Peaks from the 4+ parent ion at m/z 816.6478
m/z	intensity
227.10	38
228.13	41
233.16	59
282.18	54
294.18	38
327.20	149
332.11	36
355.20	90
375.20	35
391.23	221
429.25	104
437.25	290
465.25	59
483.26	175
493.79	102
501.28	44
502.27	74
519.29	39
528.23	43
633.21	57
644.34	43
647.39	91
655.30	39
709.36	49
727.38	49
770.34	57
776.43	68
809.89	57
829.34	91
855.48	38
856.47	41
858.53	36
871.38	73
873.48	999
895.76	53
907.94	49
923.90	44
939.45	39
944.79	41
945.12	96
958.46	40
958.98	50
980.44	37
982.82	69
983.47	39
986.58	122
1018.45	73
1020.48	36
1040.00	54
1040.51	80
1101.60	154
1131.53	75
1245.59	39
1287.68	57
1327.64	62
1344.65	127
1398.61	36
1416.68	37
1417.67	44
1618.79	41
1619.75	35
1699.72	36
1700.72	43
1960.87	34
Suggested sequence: VNLFTDFDK[Carbamidomethyl]YMTISDEWDIPEKQPFK
How sure: 10%
Alternative assignments: VNLFTDFDKYM[Carbamidomethyl]TISDEWDIPEKQPFK - 10%; VNLFTD[Carbamidomethyl]FDKYMTISDEWDIPEKQPFK - 5%; VNLFTDFD[Carbamidomethyl]KYMTISDEWDIPEKQPFK - 5%
The site of the modification is ambiguous.
Fragment assignments for the first candidate:
* 294.18 = y2
* 391.23 = y3
* 519.29 = y4
* 647.39 = y5
* 776.43 = y6
* 873.48 = y7
* 437.25 = y7 2+
* 986.58 = y8
* 493.79 = y8 2+
* 1101.60 = y9
* 1287.68 = y10
* 644.34 = y10 2+
* 1618.79 = y13
* 809.89 = y13 2+
* 327.20 = b3
* 958.46 = b23 3+
* 501.28 = y4-H2O
* 502.27 = y4-NH3
* 855.48 = y7-H2O
* 856.47 = y7-NH3
* 907.94 = y15-H2O 2+
* 980.44 = b16-NH3 2+
* 227.10 = internal PE
* 228.13 = internal NL
* 332.11 = internal SDE
* 355.20 = internal PEK
* 375.20 = internal NLF
* 483.26 = internal PEKQ
* 727.38 = internal PEKQPF

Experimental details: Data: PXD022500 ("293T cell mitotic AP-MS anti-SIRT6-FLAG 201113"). The sample analysed here came from Homo sapiens. Sample conditions: strain: HEK293T; material: cells; treatment: paclitaxel (mitotic arrest); time: mitosis; medium: DMEM with 10% fetal bovine serum; extract: anti-FLAG immunoprecipitation, in-gel digest. Digestion was done with trypsin. The measurements used Q Exactive HF as the mass spectrometer and HCD for fragmentation.